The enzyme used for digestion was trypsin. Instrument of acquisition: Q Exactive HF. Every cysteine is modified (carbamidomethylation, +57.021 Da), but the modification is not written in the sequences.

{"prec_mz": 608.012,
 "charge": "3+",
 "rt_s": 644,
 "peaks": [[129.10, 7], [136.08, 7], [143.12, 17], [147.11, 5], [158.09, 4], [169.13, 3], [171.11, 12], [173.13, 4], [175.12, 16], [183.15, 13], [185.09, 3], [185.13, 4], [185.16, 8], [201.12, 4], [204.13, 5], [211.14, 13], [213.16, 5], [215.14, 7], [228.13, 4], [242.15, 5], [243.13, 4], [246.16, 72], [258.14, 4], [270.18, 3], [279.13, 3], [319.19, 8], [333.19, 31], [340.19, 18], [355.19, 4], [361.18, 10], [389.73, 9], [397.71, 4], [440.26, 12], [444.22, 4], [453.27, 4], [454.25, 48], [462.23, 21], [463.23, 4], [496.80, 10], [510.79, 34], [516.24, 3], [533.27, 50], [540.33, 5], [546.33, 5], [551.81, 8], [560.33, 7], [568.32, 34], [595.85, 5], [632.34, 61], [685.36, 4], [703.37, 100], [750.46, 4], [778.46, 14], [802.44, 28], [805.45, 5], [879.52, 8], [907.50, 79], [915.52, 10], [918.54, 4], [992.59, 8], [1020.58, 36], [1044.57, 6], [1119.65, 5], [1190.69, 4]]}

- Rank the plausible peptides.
  GRPSGLPLELVAVATDAR
Estimated confidence: very high, 99%

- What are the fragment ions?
  143.12	internal GL-CO
158.09	y1-NH3
171.11	internal GL
175.12	y1
183.15	internal LP-CO
185.09	internal PS
185.16	internal LV-CO
211.14	internal LP
213.16	internal LV
215.14	internal LE-CO
242.15	internal AVA
243.13	internal LE
246.16	y2
258.14	internal SGL
270.18	internal VAV
333.19	b7 2+
340.19	internal PLE
355.19	internal PSGL
361.18	y3
389.73	b8 2+
444.22	y4-H2O
453.27	internal LPLE
454.25	b9 2+
462.23	y4
510.79	b10 2+
516.24	y5-NH3
533.27	y5
540.33	a6
551.81	b11-NH3 2+
560.33	b11 2+
568.32	b6
595.85	b12 2+
632.34	y6
685.36	y7-H2O
703.37	y7
750.46	a8
778.46	b8
802.44	y8
907.50	b9
915.52	y9
992.59	a10
1020.58	b10
1044.57	y10
1119.65	b11
1190.69	b12

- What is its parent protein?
  Juvenile hormone binding protein (Q94607, Locusta migratoria), residues 600 to 617.

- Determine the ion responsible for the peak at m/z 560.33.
  The annotation at m/z 560.33 is b11 2+, which stands for the first 11 residues (GRPSGLPLELV), charge 2+.

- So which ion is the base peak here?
  m/z 703.37 is identified as y7, representing the last 7 residues (AVATDAR), charge 1+.